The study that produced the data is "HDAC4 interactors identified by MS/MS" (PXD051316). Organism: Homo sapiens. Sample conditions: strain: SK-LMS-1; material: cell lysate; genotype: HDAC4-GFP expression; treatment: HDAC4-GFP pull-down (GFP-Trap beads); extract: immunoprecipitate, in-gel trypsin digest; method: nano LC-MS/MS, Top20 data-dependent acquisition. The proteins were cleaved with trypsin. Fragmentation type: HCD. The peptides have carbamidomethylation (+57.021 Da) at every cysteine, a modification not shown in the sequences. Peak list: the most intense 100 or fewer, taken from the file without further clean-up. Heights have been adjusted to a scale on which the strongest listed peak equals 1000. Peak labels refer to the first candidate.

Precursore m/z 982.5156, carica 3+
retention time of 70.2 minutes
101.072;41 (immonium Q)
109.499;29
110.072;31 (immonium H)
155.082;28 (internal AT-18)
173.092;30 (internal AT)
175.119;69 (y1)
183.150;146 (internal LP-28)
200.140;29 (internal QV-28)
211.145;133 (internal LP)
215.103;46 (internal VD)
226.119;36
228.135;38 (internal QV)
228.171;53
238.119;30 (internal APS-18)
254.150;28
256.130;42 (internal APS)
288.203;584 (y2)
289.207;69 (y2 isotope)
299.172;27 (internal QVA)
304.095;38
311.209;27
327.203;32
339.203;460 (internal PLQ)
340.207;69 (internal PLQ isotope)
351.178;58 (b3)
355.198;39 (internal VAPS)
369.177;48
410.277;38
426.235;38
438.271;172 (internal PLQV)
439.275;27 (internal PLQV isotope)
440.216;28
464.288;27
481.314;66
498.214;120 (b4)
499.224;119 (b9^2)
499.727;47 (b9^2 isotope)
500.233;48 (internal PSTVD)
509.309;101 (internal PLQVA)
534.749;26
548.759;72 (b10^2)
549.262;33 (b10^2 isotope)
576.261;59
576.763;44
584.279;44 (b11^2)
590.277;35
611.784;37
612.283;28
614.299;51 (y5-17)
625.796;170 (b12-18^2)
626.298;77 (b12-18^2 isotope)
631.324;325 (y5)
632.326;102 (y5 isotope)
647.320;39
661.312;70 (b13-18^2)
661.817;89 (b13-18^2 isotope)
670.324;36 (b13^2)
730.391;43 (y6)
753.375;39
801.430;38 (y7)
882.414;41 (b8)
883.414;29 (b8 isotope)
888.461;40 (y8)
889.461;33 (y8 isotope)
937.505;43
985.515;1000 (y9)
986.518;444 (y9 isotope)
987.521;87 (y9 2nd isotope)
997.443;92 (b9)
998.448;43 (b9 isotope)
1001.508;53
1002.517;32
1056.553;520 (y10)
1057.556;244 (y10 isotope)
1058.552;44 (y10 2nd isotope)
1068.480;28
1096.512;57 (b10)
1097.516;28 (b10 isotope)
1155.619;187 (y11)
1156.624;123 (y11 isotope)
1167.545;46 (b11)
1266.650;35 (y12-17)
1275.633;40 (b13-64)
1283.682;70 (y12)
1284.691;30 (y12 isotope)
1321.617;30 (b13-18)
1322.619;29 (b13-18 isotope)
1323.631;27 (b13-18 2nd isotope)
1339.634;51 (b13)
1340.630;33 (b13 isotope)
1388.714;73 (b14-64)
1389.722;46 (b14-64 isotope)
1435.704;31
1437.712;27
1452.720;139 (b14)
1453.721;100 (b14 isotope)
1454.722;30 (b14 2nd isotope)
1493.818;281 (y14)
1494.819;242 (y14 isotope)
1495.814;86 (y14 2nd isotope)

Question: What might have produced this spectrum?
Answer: VNHM[Oxidation]PSTVDVATALPLQVAPSAVPMDLR
Reliability: 99%